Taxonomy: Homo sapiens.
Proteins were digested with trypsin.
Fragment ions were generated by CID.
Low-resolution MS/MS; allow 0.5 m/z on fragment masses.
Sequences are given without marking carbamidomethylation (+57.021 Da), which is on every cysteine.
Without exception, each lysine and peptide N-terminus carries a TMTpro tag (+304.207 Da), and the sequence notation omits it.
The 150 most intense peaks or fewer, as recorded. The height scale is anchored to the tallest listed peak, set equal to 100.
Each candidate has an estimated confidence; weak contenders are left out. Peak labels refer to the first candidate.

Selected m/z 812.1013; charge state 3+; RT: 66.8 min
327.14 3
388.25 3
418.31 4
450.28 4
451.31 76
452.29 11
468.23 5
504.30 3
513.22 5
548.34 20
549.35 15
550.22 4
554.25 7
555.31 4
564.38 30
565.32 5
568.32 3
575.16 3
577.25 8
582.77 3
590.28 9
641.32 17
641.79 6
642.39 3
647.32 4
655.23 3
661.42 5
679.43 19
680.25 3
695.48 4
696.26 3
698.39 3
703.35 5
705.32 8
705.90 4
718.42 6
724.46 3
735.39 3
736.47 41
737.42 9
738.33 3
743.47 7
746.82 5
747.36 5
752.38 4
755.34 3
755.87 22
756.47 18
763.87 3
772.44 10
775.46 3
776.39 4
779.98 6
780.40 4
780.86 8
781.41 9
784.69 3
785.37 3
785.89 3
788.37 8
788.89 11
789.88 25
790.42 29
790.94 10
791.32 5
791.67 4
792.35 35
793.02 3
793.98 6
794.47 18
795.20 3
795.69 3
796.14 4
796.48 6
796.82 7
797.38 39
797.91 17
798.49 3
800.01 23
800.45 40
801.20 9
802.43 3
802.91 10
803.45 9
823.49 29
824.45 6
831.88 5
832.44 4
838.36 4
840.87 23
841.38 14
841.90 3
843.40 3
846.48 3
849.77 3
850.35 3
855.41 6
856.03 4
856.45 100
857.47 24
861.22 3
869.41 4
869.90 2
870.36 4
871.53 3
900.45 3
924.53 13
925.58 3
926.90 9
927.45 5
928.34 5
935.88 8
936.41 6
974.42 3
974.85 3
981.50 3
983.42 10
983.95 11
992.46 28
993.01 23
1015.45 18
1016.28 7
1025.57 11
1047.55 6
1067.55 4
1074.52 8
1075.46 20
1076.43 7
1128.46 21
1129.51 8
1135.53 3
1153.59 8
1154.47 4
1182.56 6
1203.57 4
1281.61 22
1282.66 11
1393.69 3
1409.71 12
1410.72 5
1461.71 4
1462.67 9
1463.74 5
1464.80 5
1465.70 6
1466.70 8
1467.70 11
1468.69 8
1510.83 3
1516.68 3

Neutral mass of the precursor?
Result 2433.282 Da; calc: (m/z − 1.00728) × 3.

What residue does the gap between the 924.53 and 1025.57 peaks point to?
The gap amounts to 101.04; the matching residue is threonine (T) at residue mass 101.05.

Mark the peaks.
451.31 = y1 +K | 564.38 = y2 +L | 679.43 = y3 +D | 736.47 = y4 +G | 823.49 = y5 +S | 924.53 = y6 +T | 1025.57 = y7 +T | 1153.59 = y8 +Q | 789.88 = y12^2 | 846.48 = y13^2 +L | 468.23 = b1 +Y | 743.47 = b4 +SST | 856.45 = b5 +L | 1067.55 = b7 +PN | 1182.56 = b8 +D | 1281.61 = b9 +V | 641.32 = b9^2 | 1409.71 = b10 +Q | 1510.83 = b11 +T | 755.87 = b11^2 | 992.46 = b16^2 | 661.42 = y3-H2O | 718.42 = y4-H2O | 780.86 = y12-H2O^2 | 797.38 = b12-H2O^2 | 840.87 = b13-H2O^2 | 926.90 = b15-H2O^2 | 452.29 = y1 isotope | 565.32 = y2 isotope | 680.25 = y3 isotope | 737.42 = y4 isotope | 824.45 = y5 isotope | 857.47 = b5 isotope | 925.58 = y6 isotope | 1154.47 = y8 isotope | 1282.66 = b9 isotope | 1410.72 = b10 isotope

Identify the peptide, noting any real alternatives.
YSSTLPNDVQTTSGDLK
Assignment confidence: confident, 99%
Also possible: none close

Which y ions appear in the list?
y1, y2, y3, y4, y5, y6, y7, y8, y12 and y13.